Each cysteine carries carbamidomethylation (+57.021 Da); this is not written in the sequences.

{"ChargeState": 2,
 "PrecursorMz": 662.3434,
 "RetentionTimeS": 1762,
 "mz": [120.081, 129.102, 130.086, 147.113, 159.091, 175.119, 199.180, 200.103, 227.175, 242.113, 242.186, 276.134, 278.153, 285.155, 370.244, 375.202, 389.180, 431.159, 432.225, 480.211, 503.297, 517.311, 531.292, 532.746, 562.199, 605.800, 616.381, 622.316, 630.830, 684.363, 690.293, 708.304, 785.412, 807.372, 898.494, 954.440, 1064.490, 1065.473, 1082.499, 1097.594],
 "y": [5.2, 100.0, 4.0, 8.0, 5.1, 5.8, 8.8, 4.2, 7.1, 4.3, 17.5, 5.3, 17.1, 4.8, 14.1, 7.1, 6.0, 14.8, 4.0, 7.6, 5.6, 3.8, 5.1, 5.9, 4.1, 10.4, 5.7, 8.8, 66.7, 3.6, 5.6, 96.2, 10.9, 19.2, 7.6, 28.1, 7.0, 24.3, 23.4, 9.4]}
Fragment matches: Imm-F = 120.081, y1-H2O = 129.102, y1-NH3 = 130.086, y1 = 147.113, b2 = 242.186, int(QF) = 276.134, y2 = 278.153, b3 = 370.244, int(QFV) = 375.202, int(PMSD) = 431.159, y4 = 480.211, int(KQFV) = 503.297, b4 = 517.311, y9-H2O²⁺ = 532.746, int(PMSDM) = 562.199, y10²⁺ = 605.800, b5 = 616.381, y6-H2O = 690.293, y6 = 708.304, y7 = 807.372, y8 = 954.440, y9-H2O = 1064.490, y9-NH3 = 1065.473, y9 = 1082.499
Possible sequences:
#1 IKQFVPMSDMK (99%)
Molecular formula: C59H98N14O16S2
Mass error: -0.3 ppm
Backbone bonds with an ion: 8 of 10
Further peaks fit a co-eluting peptide: ILAQITGTEHLK (2+, m/z 662.39): b2 = 227.175, y6 = 684.363, y7 = 785.412, y8 = 898.494, y10 = 1097.594

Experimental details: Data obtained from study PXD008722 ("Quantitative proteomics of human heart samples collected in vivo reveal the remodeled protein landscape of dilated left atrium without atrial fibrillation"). The material is from Homo sapiens. Conditions of this sample: material: right atrium biopsy; clinical group: mitral valve regurgitation; fraction: 5. The protease used was trypsin. Fragmentation was carried out by HCD, with Q Exactive as the instrument.